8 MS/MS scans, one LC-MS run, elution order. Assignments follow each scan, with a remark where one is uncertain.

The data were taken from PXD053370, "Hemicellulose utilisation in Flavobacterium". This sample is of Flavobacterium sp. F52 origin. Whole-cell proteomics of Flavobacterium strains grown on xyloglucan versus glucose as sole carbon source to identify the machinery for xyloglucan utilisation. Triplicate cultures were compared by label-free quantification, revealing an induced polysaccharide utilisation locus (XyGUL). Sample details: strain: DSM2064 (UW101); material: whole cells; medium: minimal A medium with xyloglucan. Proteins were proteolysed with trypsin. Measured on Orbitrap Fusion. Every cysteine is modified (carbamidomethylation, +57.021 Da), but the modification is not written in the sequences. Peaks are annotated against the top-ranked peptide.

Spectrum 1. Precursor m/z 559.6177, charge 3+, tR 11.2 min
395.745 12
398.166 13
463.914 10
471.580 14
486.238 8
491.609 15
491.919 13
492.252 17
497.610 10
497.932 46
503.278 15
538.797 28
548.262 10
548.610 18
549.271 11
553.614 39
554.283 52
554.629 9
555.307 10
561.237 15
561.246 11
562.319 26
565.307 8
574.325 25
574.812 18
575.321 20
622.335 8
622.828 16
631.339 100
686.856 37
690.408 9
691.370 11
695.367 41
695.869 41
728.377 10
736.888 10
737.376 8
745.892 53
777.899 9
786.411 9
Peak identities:
398.166	b4-H2O
463.914	y13³⁺
503.278	y9²⁺
538.797	y10²⁺
549.271	b11-H2O²⁺
553.614	p-H2O³⁺
562.319	y5
565.307	y11-H2O²⁺
574.325	y11²⁺
622.335	y12-H2O²⁺
622.828	y12-NH3²⁺
631.339	y12²⁺
686.856	y13-NH3²⁺
690.408	y6
695.367	y13²⁺
695.869	y13²⁺ 13C
736.888	y14-H2O²⁺
737.376	y14-NH3²⁺
745.892	y14²⁺
Likeliest peptide: DATQNAATDVKDATKK (firm)
Elemental formula: C68H117N21O28

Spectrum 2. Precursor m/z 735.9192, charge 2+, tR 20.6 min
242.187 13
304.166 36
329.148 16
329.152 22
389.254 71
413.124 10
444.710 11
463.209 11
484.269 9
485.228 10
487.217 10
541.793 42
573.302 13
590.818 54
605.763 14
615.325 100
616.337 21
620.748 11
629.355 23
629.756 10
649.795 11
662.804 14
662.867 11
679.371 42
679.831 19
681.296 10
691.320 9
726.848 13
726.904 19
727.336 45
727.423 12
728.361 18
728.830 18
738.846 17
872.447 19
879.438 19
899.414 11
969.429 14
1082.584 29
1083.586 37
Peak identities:
242.187	b2
389.254	b3
484.269	y9-H2O²⁺
541.793	y10²⁺
615.325	y11²⁺
629.355	y6
662.867	b12²⁺
679.371	y12²⁺
726.904	p-H2O²⁺
872.447	y8
1082.584	y10
1083.586	y10 13C
Likeliest peptide: IKFPINEPAEGKK (firm)
Elemental formula: C68H111N17O19

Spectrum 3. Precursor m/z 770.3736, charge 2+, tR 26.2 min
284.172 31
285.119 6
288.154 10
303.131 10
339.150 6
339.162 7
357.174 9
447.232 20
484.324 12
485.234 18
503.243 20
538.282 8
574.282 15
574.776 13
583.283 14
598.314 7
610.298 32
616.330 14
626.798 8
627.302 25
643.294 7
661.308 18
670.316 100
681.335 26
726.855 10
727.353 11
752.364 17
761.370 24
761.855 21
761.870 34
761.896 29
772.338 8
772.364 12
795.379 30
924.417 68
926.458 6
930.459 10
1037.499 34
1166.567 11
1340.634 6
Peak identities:
284.172	y2
285.119	internal SSQ-H2O
288.154	b3
303.131	internal SSQ
357.174	b4-H2O
447.232	y3
485.234	b5-H2O
503.243	b5
574.282	y9-H2O²⁺
574.776	y9-NH3²⁺
583.283	y9²⁺
598.314	b6-H2O
610.298	y4
616.330	b6
626.798	y10²⁺
661.308	y11-H2O²⁺
670.316	y11²⁺
681.335	y5
726.855	y12²⁺
727.353	b7-H2O
761.370	p-H2O²⁺
761.855	p-NH3²⁺
761.870	p-H2O²⁺ 13C
795.379	y6
924.417	y7
930.459	b9
1037.499	y8
Likeliest peptide: SISSQIENAYYHK (firm)
Elemental formula: C68H102N18O23

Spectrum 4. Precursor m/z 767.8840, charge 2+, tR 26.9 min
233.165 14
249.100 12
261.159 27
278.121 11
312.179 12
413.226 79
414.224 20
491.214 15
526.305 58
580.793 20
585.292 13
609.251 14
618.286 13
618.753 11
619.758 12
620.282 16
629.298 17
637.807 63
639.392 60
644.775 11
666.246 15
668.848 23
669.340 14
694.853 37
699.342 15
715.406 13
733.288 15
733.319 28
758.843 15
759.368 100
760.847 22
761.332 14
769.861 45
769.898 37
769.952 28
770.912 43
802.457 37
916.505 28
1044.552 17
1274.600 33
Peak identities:
233.165	a2
261.159	b2
312.179	y2
413.226	y3
491.214	b4
526.305	y4
629.298	y10-NH3²⁺
637.807	y10²⁺
639.392	y5
733.319	b6
759.368	p-NH3²⁺
802.457	y6
916.505	y7
1044.552	y8
1274.600	y10
Likeliest peptide: FIDDQNYIITHR (firm)
Elemental formula: C69H103N19O21

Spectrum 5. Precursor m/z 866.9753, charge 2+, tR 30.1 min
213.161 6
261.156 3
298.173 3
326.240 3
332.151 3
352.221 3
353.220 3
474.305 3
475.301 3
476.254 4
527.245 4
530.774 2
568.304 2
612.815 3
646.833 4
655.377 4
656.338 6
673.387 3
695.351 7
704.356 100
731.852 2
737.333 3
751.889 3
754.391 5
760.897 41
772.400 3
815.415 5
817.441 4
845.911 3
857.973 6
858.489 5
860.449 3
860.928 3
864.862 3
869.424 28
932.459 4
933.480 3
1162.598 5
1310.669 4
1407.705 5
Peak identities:
213.161	b2
298.173	internal LPS
326.240	b3
474.305	y4
646.833	y11-H2O²⁺
655.377	b6-H2O
673.387	b6
695.351	y12-H2O²⁺
704.356	y12²⁺
751.889	y13-H2O²⁺
760.897	y13²⁺
817.441	y7
857.973	p-H2O²⁺
932.459	y8
1310.669	y11
1407.705	y12
Likeliest peptide: VILPSYKDDEVIVSR (firm)
Elemental formula: C78H129N19O25

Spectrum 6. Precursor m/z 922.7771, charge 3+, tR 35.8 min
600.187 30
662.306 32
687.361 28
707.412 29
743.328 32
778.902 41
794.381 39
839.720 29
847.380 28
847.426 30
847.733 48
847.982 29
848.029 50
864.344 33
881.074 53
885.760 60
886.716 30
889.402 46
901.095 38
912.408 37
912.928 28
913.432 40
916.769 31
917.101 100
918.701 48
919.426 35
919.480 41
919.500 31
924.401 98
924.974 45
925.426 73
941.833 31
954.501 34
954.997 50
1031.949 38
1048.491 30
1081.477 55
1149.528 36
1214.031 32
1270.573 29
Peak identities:
707.412	b6
794.381	y7
916.769	p-H2O³⁺
917.101	p-NH3³⁺
1149.528	y19²⁺
1214.031	y20²⁺
1270.573	y21²⁺
Likeliest peptide: LILEHTSPDYIDYFHQMSASDRK (tentative)

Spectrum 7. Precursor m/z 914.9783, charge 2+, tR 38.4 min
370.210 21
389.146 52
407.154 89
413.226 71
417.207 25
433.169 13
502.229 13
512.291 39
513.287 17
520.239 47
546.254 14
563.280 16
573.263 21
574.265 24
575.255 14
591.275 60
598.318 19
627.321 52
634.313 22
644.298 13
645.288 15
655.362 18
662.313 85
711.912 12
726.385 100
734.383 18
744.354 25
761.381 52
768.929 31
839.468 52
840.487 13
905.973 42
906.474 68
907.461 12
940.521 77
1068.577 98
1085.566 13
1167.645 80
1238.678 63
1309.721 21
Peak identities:
370.210	internal NLAA
389.146	b3-H2O
407.154	b3
413.226	y3
502.229	b4-H2O
512.291	y4
520.239	b4
563.280	a5
573.263	b5-H2O
591.275	b5
627.321	y5
634.313	a6
644.298	b6-H2O
645.288	b6-NH3
655.362	y12²⁺
662.313	b6
711.912	y13²⁺
726.385	y6
744.354	b7-NH3
761.381	b7
768.929	y14²⁺
839.468	y7
905.973	p-H2O²⁺
906.474	p-NH3²⁺
940.521	y8
1068.577	y9
1085.566	b10-H2O
1167.645	y10
1238.678	y11
1309.721	y12
Likeliest peptide: EYNLAAVQTIVDVHTR (firm)
Elemental formula: C80H129N23O26

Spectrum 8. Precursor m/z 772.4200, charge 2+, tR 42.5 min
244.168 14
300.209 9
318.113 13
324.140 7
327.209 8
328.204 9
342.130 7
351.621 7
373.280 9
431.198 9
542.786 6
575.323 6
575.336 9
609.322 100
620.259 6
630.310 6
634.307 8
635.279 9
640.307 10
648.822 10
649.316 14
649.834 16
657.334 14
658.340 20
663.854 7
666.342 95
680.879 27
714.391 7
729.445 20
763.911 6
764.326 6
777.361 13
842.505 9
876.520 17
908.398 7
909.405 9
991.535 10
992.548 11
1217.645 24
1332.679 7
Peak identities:
327.209	b3
342.130	internal PED
373.280	y3
609.322	y10²⁺
657.334	y11-H2O²⁺
666.342	y11²⁺
729.445	y6
763.911	p-NH3²⁺
876.520	y7
991.535	y8
1217.645	y10
Likeliest peptide: LVNPEDFENIILK (firm)
Elemental formula: C71H114N16O22